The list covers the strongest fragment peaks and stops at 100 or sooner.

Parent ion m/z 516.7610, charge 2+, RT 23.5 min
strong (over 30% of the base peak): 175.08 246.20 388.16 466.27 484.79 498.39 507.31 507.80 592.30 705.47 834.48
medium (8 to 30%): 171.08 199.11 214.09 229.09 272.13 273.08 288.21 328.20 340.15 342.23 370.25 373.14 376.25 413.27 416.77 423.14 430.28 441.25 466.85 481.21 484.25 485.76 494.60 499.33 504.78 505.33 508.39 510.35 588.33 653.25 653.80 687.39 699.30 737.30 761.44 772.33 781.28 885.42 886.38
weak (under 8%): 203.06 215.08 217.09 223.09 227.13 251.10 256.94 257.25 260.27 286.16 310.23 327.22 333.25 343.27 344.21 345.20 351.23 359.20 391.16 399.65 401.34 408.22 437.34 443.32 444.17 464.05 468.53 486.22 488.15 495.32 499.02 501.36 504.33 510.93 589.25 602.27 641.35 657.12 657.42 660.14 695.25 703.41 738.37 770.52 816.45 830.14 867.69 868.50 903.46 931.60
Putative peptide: TPELSETQK [confident]
Mods: none
Cleavages seen: 6 of 8
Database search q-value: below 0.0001
From protein: Myb-like domain-containing protein (AB1Y20_009535, A0AB34K6S5)
Protein positions: 428-436
Protein's organism: Prymnesium parvum
Observed mass: 1031.507 Da
Stretches of unproven order: T7-K9
Explained peaks: 171.08 = a2, 199.11 = b2, 257.25 = y2-H2O, 310.23 = b3-H2O, 328.20 = b3, 359.20 = y3-NH3, 376.25 = y3, 413.27 = a4, 441.25 = b4, 466.27 = y8++, 505.33 = y4, 507.80 = precursor-H2O++, 510.35 = b5-H2O, 592.30 = y5, 657.42 = b6, 687.39 = y6-H2O, 705.47 = y6, 816.45 = y7-H2O, 834.48 = y7, 868.50 = b8-H2O, 931.60 = y8

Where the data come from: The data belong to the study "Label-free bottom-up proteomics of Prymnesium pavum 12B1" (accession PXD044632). The analysed material came from Prymnesium parvum. Sample conditions: strain: 12B1; material: lyophilized cell pellet; extract: tryptic peptides (urea/SDS lysate). Protein cleavage by trypsin. Setup: Orbitrap Fusion, CID. Fragment tolerance: 0.5 m/z.